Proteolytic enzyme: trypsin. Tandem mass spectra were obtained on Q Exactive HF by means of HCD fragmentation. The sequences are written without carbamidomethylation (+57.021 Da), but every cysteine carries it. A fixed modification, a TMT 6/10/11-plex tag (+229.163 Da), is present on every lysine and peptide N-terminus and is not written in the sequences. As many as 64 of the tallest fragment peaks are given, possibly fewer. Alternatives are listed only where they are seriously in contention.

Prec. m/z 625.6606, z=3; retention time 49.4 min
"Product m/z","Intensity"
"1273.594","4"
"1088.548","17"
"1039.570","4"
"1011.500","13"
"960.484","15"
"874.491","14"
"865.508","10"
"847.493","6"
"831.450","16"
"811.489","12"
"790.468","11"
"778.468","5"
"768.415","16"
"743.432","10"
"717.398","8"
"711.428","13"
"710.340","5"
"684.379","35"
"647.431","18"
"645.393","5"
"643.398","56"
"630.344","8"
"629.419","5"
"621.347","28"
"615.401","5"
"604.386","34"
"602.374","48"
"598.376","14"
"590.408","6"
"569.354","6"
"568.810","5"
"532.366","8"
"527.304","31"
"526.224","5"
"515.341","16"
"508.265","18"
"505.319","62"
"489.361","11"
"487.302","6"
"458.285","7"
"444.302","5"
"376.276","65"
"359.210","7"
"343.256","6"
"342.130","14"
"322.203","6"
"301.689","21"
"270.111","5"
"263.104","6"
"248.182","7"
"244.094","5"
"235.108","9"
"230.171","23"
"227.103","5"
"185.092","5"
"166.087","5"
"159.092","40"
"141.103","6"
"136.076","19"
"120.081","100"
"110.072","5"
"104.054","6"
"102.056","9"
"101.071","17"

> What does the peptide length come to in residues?
It has 11 residues.

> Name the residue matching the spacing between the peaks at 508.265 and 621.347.
The two peaks differ by 113.082; this matches leucine or isoleucine (L/I), residue mass 113.084.

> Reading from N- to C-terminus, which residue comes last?
K = lysine.

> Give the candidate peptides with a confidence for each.
YDIFQDFDPEK
Reliability: confident
Runners-up: -

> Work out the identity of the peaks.
imm(Q) (101.071) | imm(E) (102.056) | imm(F) (120.081) | imm(Y) (136.076) | internal-PE (227.103) | whole tag (230.171) | internal-DF-CO (235.108) | internal-QD (244.094) | internal-DF (263.104) | y3²⁺ (301.689) | internal-DPE (342.130) | y1 (376.276) | y2 (505.319) | b2 (508.265) | y3 (602.374) | b3 (621.347) | y4 (717.398) | b4 (768.415) | b6 (1011.500) | b8 (1273.594)
Further peaks fit a co-eluting peptide: LTAQPAPSPEDLALSMGTIK, charge 4, m/z 625.36; its peaks: b2 (444.302) | y2 (489.361) | b3 (515.341) | y3 (590.408) | b4 (643.398) | y4 (647.431) | y5 (778.468) | b6 (811.489) | y6 (865.508)